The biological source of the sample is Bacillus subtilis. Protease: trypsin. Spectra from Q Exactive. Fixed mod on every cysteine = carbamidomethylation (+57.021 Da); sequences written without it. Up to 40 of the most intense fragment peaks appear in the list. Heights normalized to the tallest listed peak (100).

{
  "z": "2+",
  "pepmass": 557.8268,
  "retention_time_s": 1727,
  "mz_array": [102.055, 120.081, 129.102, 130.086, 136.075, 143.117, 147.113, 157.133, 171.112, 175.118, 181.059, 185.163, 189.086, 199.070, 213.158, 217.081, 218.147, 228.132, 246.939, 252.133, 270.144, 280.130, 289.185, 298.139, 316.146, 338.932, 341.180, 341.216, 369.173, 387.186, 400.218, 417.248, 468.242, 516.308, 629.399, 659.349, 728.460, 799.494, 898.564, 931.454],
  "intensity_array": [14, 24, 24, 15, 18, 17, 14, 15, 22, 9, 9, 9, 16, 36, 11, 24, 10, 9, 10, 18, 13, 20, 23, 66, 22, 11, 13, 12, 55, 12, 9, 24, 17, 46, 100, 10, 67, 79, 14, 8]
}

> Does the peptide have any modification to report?
No, none.

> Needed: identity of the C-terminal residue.
K (lysine).

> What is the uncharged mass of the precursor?
1113.639 Da = 2 × (m/z − 1.00728).

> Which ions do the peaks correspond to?
147.113 y1
218.147 y2
289.185 y3
417.248 y4
516.308 y5
629.399 y6
728.460 y7
799.494 y8
898.564 y9
217.081 b2
316.146 b3
387.186 b4
129.102 y1-H2O
130.086 y1-NH3
400.218 y4-NH3
199.070 b2-H2O
298.139 b3-H2O
369.173 b4-H2O
468.242 b5-H2O
102.055 a1
189.086 a2
143.117 internal VA-CO
171.112 internal VA
185.163 internal VI-CO
213.158 internal VI
228.132 internal VQ
341.216 internal IVQ

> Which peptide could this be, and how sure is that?
ESVAVIVQAAK
Estimated probability: 99%

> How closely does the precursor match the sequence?
Computed m/z 557.8270, giving -0.3 ppm error.